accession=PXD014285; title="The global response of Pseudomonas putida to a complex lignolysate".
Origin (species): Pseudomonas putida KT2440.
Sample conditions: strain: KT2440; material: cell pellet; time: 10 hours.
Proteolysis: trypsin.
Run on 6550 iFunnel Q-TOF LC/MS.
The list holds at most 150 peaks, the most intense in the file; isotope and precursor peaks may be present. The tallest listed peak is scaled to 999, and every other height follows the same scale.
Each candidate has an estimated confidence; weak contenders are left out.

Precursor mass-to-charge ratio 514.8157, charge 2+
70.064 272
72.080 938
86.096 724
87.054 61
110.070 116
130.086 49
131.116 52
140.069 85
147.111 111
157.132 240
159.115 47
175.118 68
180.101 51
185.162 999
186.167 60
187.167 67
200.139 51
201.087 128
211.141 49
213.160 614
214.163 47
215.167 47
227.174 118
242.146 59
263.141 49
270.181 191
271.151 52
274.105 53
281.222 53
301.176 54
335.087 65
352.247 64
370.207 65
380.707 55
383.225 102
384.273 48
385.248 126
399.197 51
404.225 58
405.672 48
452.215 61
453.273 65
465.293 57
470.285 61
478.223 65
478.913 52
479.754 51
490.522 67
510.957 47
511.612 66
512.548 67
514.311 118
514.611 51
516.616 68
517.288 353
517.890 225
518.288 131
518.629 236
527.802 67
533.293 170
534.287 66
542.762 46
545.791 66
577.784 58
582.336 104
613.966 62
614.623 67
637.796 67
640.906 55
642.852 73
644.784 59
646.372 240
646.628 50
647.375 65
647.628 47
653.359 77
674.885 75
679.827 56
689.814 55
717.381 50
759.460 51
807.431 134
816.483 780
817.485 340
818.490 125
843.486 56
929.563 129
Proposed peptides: {"VLGLIESGIK": "very high, 99%"}
Formula: C47H85N11O14
Explained intensity: 52%
Cleavages seen: 6 of 9
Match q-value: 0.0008
Protein: methylmalonate-semialdehyde dehydrogenase (CoA acylating) (mmsA-II, Q88E01)
Position in protein: 342-351
Taxon: Pseudomonas putida
Neutral mass: 1027.617 Da
Stretches of unproven order: E6-I9
Explained peaks: Imm-V 72.080; Imm-L/I 86.096; y1-NH3 130.086; y1 147.111; a2 185.162; a2 M+1 186.167; b2 213.160; b2 M+1 214.163; internal-LI 227.174; b3 270.181; internal-ESG 274.105; y9++ 465.293; y5 533.293; y6 646.372; y6 M+1 647.375; y7 759.460; y8 816.483; y8 M+1 817.485; y8 M+2 818.490; y9 929.563